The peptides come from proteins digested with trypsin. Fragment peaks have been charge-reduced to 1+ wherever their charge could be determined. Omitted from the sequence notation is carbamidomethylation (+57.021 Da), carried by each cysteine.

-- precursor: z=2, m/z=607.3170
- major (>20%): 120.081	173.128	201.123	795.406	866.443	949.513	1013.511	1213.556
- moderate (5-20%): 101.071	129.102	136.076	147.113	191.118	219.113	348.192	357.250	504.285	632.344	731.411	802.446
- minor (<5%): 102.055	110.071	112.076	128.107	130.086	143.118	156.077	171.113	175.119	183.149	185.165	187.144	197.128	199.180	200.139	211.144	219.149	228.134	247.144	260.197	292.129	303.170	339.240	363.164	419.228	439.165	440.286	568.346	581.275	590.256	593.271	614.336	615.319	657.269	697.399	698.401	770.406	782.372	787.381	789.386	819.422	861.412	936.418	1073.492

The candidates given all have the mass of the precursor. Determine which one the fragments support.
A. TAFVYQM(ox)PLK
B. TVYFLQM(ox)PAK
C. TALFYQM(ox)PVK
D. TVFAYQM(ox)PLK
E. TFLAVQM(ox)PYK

D, sequence TVFAYQM(ox)PLK. Matched b and y ions stand at 7 for A, 3 for B, 1 for C, 11 for D and 1 for E.

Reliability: high, 99%
Assigned peaks: 101.07 = immonium Q; 120.08 = immonium F; 129.10 = y1-H2O; 130.09 = y1-NH3; 136.08 = immonium Y; 147.11 = y1; 173.13 = a2; 183.15 = internal PL-CO; 191.12 = internal FA-CO; 201.12 = b2; 211.14 = internal PL; 219.11 = internal FA; 219.15 = internal VF-CO; 247.14 = internal VF; 260.20 = y2; 292.13 = internal YQ; 339.24 = y3-H2O; 348.19 = b3; 357.25 = y3; 363.16 = internal AYQ; 419.23 = b4; 439.17 = internal YQM(ox); 440.29 = y4-CH4SO; 504.29 = y4; 568.35 = y5-CH4SO; 615.32 = y5-NH3; 632.34 = y5; 731.41 = y6-CH4SO; 795.41 = y6; 802.45 = y7-CH4SO; 866.44 = y7; 949.51 = y8-CH4SO; 1013.51 = y8